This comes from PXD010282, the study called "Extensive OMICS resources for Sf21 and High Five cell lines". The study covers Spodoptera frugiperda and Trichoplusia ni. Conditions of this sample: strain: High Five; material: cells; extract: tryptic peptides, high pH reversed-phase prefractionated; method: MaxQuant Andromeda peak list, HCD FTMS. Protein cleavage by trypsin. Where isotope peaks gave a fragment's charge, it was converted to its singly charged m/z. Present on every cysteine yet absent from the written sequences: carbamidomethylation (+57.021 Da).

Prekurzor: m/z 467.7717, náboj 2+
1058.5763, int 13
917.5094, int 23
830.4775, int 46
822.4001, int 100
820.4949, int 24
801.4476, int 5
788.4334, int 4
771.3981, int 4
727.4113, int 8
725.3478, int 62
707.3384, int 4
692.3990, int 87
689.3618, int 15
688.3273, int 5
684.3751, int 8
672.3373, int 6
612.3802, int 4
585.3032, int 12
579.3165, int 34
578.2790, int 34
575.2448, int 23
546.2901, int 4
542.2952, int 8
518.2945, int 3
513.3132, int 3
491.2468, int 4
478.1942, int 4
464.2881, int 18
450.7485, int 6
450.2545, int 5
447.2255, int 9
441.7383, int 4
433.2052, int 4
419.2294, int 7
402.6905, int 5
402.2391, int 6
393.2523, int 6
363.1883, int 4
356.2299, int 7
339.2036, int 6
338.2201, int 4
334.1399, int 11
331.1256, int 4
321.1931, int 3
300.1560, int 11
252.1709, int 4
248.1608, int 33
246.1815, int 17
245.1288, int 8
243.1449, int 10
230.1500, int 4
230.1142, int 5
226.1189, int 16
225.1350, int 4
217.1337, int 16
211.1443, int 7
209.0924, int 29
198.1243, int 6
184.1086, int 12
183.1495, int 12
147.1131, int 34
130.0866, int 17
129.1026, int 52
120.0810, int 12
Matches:
#1 NKLDAFVK	99%
Mods: none | Elemental formula: C43H71N11O12 | Calculated monoisotopic mass: 933.5284 Da | Explained intensity: 44% | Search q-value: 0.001 | Protein: Trafficking protein particle complex subunit (LOC113506277, A0A7E5WVQ2) | Protein positions: 128-135 | Precursor neutral mass: 933.529 Da
What each peak is:
1058.5763, int 13 ?
917.5094, int 23 ?
830.4775, int 46 ?
822.4001, int 100 ?
820.4949, int 24 y7
801.4476, int 5 ?
788.4334, int 4 b7
771.3981, int 4 b7-NH3
727.4113, int 8 ?
725.3478, int 62 ?
707.3384, int 4 ?
692.3990, int 87 y6
689.3618, int 15 b6
688.3273, int 5 ?
684.3751, int 8 ?
672.3373, int 6 b6-NH3
612.3802, int 4 ?
585.3032, int 12 ?
579.3165, int 34 y5
578.2790, int 34 ?
575.2448, int 23 ?
546.2901, int 4 ?
542.2952, int 8 b5
518.2945, int 3 ?
513.3132, int 3 ?
491.2468, int 4 ?
478.1942, int 4 ?
464.2881, int 18 y4
450.7485, int 6 ?
450.2545, int 5 ?
447.2255, int 9 int(LDAF)
441.7383, int 4 ?
433.2052, int 4 ?
419.2294, int 7 ?
402.6905, int 5 ?
402.2391, int 6 y7-NH3²⁺
393.2523, int 6 y3
363.1883, int 4 ?
356.2299, int 7 b3
339.2036, int 6 b3-NH3
338.2201, int 4 b3-H2O
334.1399, int 11 int(DAF)
331.1256, int 4 ?
321.1931, int 3 ?
300.1560, int 11 int(LDA)
252.1709, int 4 ?
248.1608, int 33 ?
246.1815, int 17 y2
245.1288, int 8 ?
243.1449, int 10 b2
230.1500, int 4 ?
230.1142, int 5 ?
226.1189, int 16 b2-NH3
225.1350, int 4 b2-H2O
217.1337, int 16 ?
211.1443, int 7 ?
209.0924, int 29 ?
198.1243, int 6 ?
184.1086, int 12 ?
183.1495, int 12 ?
147.1131, int 34 y1
130.0866, int 17 y1-NH3
129.1026, int 52 y1-H2O
120.0810, int 12 immonium F